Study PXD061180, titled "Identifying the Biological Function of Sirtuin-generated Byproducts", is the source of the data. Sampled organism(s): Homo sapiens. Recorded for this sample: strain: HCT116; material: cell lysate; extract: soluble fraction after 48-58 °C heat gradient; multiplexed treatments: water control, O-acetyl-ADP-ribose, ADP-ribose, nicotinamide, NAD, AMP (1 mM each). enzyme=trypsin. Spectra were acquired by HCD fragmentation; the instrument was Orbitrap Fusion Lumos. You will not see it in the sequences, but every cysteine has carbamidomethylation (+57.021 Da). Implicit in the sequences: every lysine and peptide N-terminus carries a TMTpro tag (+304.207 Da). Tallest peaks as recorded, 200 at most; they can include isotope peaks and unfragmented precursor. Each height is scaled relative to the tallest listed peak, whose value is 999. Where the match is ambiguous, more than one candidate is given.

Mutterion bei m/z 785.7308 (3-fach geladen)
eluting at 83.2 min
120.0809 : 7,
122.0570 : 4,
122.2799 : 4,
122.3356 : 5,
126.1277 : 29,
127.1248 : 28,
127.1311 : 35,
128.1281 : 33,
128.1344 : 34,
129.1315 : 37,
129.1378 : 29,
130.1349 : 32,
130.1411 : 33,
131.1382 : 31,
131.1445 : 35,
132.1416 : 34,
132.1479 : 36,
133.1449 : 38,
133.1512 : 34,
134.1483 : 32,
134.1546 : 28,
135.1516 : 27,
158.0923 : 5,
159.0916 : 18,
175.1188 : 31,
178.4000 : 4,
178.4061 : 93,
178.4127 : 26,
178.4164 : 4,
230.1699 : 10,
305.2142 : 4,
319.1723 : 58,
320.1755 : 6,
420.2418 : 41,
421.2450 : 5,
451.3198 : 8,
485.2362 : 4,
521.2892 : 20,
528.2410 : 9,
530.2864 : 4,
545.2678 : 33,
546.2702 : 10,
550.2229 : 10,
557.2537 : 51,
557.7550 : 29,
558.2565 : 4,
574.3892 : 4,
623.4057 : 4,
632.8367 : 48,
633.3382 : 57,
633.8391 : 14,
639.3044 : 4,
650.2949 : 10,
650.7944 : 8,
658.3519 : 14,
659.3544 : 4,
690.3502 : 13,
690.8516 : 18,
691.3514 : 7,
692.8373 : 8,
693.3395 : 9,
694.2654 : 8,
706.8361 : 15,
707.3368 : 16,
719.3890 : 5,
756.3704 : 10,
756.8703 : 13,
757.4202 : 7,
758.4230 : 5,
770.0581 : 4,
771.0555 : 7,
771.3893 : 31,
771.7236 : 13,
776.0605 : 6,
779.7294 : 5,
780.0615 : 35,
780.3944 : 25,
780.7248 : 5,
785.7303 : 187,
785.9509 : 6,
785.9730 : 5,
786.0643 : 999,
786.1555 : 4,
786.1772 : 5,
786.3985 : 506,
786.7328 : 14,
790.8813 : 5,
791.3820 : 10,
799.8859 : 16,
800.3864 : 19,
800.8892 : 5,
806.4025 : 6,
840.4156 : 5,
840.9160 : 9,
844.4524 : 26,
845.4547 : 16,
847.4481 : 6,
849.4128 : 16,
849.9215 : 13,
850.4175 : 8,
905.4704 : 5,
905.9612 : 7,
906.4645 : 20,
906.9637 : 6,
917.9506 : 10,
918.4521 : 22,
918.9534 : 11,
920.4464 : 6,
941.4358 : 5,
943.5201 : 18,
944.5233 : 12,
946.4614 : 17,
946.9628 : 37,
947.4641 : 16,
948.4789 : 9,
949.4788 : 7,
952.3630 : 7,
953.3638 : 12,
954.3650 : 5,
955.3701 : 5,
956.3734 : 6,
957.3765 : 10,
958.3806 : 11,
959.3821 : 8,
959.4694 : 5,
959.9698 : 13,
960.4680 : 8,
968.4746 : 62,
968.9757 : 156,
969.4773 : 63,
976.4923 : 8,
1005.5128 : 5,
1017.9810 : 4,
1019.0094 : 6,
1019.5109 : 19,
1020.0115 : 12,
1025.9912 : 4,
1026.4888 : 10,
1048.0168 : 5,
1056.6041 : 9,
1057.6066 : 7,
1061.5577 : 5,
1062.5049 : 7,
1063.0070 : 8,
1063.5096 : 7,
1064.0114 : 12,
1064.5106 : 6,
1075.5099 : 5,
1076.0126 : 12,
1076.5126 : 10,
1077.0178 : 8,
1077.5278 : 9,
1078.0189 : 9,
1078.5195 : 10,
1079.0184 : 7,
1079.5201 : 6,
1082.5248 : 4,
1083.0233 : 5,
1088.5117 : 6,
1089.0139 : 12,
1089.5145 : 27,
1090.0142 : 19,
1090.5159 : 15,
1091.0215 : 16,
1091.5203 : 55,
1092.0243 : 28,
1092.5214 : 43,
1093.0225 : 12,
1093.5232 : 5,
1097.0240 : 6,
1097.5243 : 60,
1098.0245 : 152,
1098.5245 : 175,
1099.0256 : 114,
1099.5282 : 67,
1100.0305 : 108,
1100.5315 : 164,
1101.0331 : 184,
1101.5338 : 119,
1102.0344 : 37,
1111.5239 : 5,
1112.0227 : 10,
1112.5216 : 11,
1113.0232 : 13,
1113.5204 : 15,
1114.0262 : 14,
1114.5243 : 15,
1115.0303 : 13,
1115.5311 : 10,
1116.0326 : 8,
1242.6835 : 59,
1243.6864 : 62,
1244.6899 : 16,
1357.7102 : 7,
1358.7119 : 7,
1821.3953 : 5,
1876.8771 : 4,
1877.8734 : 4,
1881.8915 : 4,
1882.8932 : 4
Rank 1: DTPTQEDWLVSVLPEGSR, carrying a sodium ion in place of a proton (+21.982 Da) at an undetermined site - 0.90
Protein: Xaa-Pro aminopeptidase 1 (XPNPEP1, Q9NQW7); Protein's organism: Homo sapiens; Neutral mass: 2354.171 Da
Peak annotations:
reporter: 126.1277
reporter: 127.1248
reporter: 127.1311
reporter: 128.1281
reporter: 128.1344
reporter: 129.1315
reporter: 129.1378
reporter: 130.1349
reporter: 130.1411
reporter: 131.1382
reporter: 131.1445
reporter: 132.1416
reporter: 132.1479
reporter: 133.1449
reporter: 133.1512
reporter: 134.1483
reporter: 134.1546
reporter: 135.1516
y1-NH3: 158.0923
imm(W): 159.0916
y1: 175.1188
whole tag: 305.2142
y3: 319.1723
y3 iso1: 320.1755
b1: 420.2418
b1 iso1: 421.2450
b2: 521.2892
y5-NH3: 528.2410
y5: 545.2678
y5 iso1: 546.2702
y6: 658.3519
y6 iso1: 659.3544
y12²⁺: 690.3502
y12²⁺ iso1: 690.8516
y12²⁺ iso2: 691.3514
b4: 719.3890
y7: 757.4202
y7 iso1: 758.4230
p-H2O³⁺: 779.7294
p-NH3³⁺: 780.0615
p-NH3³⁺ iso1: 780.3944
p-NH3³⁺ iso2: 780.7248
p³⁺: 785.7303
y8: 844.4524
y8 iso1: 845.4547
b5: 847.4481
y16²⁺: 917.9506
y9: 943.5201
y9 iso1: 944.5233
b6-NH3: 959.4694
y17-NH3²⁺: 959.9698
y17-NH3²⁺ iso1: 960.4680
y17²⁺: 968.4746
b6: 976.4923
y10: 1056.6041
y10 iso1: 1057.6066
y11: 1242.6835
y11 iso1: 1243.6864
y11 iso2: 1244.6899